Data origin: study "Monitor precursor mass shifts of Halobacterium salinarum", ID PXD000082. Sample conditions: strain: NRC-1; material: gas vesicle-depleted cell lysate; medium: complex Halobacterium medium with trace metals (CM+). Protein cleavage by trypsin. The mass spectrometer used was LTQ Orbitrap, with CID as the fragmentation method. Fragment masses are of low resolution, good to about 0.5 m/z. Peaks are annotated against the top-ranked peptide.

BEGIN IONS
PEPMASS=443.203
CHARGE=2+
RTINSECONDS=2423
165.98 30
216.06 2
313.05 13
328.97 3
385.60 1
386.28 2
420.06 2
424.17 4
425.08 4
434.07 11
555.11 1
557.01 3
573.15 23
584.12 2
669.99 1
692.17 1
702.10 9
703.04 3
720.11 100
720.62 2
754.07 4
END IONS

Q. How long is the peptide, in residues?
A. Residue count: 7.

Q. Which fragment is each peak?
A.
y1	165.98
b2	216.06
y2	313.05
b3	328.97
y3-H2O	424.17
y3-NH3	425.08
precursor-H2O++	434.07
b5-H2O	555.11
y4	557.01
b5	573.15
b6-H2O	702.10
b6-H2O isotope	703.04
b6	720.11

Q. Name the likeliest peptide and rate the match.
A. SQIDEFF
Match confidence: fairly confident

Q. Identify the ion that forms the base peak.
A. The annotation at m/z 720.11 is b6, which stands for the first 6 residues (SQIDEF), charge 1+.

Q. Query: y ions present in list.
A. y1, y2 and y4.